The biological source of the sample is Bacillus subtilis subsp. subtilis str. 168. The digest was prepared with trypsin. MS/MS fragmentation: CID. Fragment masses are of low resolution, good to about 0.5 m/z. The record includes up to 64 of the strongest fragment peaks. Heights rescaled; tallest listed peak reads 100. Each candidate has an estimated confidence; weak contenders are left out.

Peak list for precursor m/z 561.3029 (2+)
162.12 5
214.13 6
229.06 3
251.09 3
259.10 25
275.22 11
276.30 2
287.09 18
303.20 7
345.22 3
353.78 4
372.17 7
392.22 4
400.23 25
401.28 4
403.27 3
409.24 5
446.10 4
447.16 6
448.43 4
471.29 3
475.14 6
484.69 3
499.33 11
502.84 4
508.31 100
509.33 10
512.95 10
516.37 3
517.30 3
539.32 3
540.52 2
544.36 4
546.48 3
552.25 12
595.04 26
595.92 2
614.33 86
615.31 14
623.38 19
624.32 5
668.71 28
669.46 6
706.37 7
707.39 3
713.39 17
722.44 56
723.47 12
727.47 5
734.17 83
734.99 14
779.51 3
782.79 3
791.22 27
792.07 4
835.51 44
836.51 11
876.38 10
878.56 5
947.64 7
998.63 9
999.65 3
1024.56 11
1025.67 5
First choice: [Delta:H(2)C(2)]-PYIVDVYAR [highly likely]
Modifications: an acetaldehyde adduct on the N-terminus
Monoisotopic mass: 1120.5917 Da
Intensity explained: 61%
Cleavages seen: 8 of 8
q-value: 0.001
Source protein: Enolase (eno, P37869)
Taxon: Bacillus subtilis
Fragment matches:
mz,ion
229.06,y2-17
259.10,a2
287.09,b2
372.17,a3
392.22,y3-17
400.23,b3
401.28,b3 M+1
409.24,y3
471.29,a4
499.33,b4
508.31,y4
509.33,y4 M+1
552.25,precursor-18(2+)
614.33,b5
615.31,b5 M+1
623.38,y5
624.32,y5 M+1
713.39,b6
722.44,y6
723.47,y6 M+1
835.51,y7
836.51,y7 M+1
876.38,b7
947.64,b8
998.63,y8
999.65,y8 M+1